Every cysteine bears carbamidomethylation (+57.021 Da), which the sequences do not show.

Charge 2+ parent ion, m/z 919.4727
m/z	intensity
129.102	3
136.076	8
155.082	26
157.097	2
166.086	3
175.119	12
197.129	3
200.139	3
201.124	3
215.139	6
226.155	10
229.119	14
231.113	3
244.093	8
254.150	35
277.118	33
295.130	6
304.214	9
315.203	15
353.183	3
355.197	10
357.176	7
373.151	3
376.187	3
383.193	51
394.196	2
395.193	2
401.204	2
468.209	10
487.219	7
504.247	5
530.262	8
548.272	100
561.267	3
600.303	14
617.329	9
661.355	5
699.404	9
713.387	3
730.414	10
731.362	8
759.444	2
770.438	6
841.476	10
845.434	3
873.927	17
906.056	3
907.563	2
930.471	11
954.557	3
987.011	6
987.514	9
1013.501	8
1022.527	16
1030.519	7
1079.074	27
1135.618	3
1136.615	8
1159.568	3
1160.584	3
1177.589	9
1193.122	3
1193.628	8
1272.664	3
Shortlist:
* QVEFLLDQGFIPGVEF (99%)
Monoisotopic mass: 1836.9298 Da | Share of listed intensity explained: 52% | Bonds covered: 11 of 15 | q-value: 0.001 | Taxon: Synechocystis sp. | Observed mass: 1836.931 Da | Residues the ladder does not order: Q1-E3, Q8-G9, P12-G13
Marked peaks: y1+ = 166.086; a2+ = 200.139; int PGV = 254.150; y2-H2O+ = 277.118; y2+ = 295.130; b3+ = 357.176; y3-H2O+ = 376.187; int PGVE = 383.193; y3+ = 394.196; b4-NH3+ = 487.219; b4+ = 504.247; y5-H2O+ = 530.262; y5+ = 548.272; b5-NH3+ = 600.303; b5+ = 617.329; y6+ = 661.355; b6-NH3+ = 713.387; b6+ = 730.414; b7+ = 845.434; b9-NH3+ = 1013.501; b9+ = 1030.519; b10-H2O+ = 1159.568; b10+ = 1177.589; b11-H2O+ = 1272.664

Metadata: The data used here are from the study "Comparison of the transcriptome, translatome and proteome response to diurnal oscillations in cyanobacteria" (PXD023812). Sample species: Synechocystis sp. PCC 6803 substr. GT-I. Sample details: strain: PCC 6803 substrain GT-I; material: cells; medium: BG-11; setting: turbidostat photobioreactor, artificial day-night light regime, 7% CO2. The proteins underwent trypsin digestion. How were the spectra acquired? On Q Exactive HF, using HCD.